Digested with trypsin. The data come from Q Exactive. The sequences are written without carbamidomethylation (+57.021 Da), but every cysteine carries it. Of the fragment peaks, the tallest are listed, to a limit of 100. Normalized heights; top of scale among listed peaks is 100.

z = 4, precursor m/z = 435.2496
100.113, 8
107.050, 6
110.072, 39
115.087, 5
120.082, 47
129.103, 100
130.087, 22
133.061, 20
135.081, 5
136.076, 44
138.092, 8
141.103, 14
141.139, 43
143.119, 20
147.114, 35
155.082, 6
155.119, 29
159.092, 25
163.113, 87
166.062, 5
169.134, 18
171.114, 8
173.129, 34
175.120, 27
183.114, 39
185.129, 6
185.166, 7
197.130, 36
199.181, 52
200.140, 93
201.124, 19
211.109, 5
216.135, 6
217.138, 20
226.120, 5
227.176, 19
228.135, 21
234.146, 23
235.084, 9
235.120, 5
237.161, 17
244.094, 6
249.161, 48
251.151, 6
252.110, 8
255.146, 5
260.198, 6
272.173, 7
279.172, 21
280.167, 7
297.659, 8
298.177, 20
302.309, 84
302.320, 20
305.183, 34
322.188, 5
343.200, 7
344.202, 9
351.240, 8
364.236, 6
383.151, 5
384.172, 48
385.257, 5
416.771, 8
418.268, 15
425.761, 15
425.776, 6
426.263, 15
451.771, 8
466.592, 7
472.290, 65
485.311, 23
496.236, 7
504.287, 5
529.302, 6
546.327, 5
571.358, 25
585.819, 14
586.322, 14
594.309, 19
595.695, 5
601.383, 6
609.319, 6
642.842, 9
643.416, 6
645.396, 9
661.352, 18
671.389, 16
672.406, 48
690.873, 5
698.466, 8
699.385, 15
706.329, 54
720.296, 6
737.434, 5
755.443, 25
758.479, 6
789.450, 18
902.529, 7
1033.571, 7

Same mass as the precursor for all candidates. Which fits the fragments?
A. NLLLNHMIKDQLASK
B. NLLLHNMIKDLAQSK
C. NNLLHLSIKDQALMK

A, i.e. NLLLNHMIKDQLASK. How many b and y ions match? 16 for A, 13 for B and 3 for C.

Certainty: 99%
Ion assignments: immonium H (110.07) | y1-H2O+ (129.10) | y1-NH3+ (130.09) | y1+ (147.11) | a2+ (200.14) | y4-NH3++ (201.12) | b2-NH3+ (211.11) | y2-H2O+ (216.14) | b2+ (228.14) | y2+ (234.15) | y3+ (305.18) | b6-H2O++ (344.20) | int NHM (383.15) | y4+ (418.27) | y8++ (451.77) | y12+++ (466.59) | int LNHM (496.24) | y13+++ (504.29) | y5-NH3+ (529.30) | y5+ (546.33) | y10++ (585.82) | y10++ M+1 (586.32) | y11++ (642.84) | y6+ (661.35) | y12-NH3++ (690.87) | y12++ (699.39) | y7+ (789.45) | y8+ (902.53) | y9+ (1033.57)